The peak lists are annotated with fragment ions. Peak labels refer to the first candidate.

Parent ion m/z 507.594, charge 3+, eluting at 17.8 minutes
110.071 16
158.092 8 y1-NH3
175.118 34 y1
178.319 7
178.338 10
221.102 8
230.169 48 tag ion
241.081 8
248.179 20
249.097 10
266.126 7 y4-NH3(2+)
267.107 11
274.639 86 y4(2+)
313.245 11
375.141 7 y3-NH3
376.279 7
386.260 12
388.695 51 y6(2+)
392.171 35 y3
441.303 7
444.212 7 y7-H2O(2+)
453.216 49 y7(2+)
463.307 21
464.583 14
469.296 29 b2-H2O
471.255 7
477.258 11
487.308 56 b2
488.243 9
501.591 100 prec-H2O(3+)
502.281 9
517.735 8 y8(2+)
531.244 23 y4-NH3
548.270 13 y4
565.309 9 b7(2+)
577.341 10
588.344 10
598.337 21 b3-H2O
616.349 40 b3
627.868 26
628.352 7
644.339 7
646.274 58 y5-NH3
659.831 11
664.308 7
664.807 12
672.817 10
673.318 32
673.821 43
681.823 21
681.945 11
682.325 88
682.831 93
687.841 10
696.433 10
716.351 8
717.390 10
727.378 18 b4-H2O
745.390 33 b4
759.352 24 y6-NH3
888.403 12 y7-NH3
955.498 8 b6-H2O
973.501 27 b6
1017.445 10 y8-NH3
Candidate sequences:
1. EK[TMT6plex]EELDRGC[Carbamidomethyl]R 99%
Formula: C58[13C]4H106N19[15N]O22S; Monoisotopic mass: 1519.7616 Da; Species: Homo sapiens; Neutral mass: 1519.760 Da

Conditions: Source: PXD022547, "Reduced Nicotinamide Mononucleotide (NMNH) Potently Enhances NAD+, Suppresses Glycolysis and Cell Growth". The sample was obtained from Homo sapiens. Recorded for this sample: material: cultured cells. The proteins had been digested by trypsin. Instrument = Orbitrap Fusion Lumos; fragmentation = HCD.